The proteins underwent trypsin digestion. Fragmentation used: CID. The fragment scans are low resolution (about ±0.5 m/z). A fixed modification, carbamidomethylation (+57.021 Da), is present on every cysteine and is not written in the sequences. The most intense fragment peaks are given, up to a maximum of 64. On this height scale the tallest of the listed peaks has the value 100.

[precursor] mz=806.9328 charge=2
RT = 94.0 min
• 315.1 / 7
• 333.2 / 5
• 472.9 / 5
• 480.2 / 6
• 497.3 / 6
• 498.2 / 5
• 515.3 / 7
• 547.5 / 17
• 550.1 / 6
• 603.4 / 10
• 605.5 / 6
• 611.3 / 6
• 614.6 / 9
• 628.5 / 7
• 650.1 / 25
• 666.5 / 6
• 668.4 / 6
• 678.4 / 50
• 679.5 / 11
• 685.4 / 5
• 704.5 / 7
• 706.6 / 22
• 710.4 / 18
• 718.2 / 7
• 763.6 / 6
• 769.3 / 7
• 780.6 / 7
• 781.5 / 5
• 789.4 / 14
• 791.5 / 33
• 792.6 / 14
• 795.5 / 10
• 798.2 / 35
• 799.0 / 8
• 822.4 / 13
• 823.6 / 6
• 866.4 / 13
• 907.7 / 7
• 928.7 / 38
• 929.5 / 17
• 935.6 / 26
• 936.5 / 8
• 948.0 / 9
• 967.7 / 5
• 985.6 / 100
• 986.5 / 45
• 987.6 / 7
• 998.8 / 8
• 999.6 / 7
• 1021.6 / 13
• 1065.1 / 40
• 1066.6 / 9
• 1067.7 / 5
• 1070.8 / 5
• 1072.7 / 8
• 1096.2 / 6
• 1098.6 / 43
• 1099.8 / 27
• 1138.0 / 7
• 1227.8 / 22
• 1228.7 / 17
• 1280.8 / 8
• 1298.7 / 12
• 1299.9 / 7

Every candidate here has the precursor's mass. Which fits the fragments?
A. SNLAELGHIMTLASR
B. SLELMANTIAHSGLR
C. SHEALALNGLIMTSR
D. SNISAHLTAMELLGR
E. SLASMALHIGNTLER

Select A (SNLAELGHIMTLASR). Matching b and y ions: 22 for A, 2 for B, 1 for C, 8 for D and 2 for E.

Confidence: strong
Ion assignments:
| m/z | ion |
|---|---|
| 333.2 | y3+ |
| 547.5 | y5+ |
| 678.4 | y6+ |
| 791.5 | y7+ |
| 928.7 | y8+ |
| 985.6 | y9+ |
| 1098.6 | y10+ |
| 550.1 | y10++ |
| 1227.8 | y11+ |
| 614.6 | y11++ |
| 1298.7 | y12+ |
| 650.1 | y12++ |
| 706.6 | y13++ |
| 763.6 | y14++ |
| 515.3 | b5+ |
| 628.5 | b6+ |
| 685.4 | b7+ |
| 822.4 | b8+ |
| 935.6 | b9+ |
| 1066.6 | b10+ |
| 967.7 | y9-H2O+ |
| 497.3 | b5-H2O+ |
| 611.3 | b6-NH3+ |
| 668.4 | b7-NH3+ |
| 798.2 | precursor-H2O++ |
| 679.5 | y6+ isotope |
| 792.6 | y7+ isotope |
| 823.6 | b8+ isotope |
| 929.5 | y8+ isotope |
| 936.5 | b9+ isotope |
| 986.5 | y9+ isotope |
| 1067.7 | b10+ isotope |
| 1099.8 | y10+ isotope |
| 1228.7 | y11+ isotope |
| 1299.9 | y12+ isotope |